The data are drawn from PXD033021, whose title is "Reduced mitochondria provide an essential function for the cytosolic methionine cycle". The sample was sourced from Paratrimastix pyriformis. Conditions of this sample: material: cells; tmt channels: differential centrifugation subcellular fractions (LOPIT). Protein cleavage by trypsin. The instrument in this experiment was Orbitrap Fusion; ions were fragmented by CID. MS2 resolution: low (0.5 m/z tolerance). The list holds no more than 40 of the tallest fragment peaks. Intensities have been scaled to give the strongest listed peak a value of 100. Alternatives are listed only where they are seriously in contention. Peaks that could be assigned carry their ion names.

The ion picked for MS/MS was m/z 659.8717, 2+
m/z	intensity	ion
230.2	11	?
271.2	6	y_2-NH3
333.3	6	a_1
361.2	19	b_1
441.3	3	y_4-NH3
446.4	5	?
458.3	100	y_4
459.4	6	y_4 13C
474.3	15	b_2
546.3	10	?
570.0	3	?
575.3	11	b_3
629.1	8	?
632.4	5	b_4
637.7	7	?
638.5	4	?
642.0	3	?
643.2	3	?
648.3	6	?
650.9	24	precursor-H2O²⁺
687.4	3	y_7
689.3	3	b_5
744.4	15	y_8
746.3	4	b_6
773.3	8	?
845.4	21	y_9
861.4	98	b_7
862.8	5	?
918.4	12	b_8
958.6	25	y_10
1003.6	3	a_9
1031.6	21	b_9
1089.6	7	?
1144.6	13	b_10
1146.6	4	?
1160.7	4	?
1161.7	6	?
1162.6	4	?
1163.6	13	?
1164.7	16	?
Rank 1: (tmt)-MLTGGGDGIIR
Confidence: confident
Modifications: a TMT 6/10/11-plex tag on the N-terminus
Elemental formula: C53[13C]4H100N15[15N]O17S
Calculated monoisotopic mass: 1317.7278 Da
Mass error: +0.8 ppm
Explained intensity: 76%
Backbone bonds with an ion: 10 of 10
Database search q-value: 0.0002
Protein match: U3 small nucleolar RNA-associated protein 13 (PAPYR_5919, A0ABQ8UGI1)
Position in protein: 744-754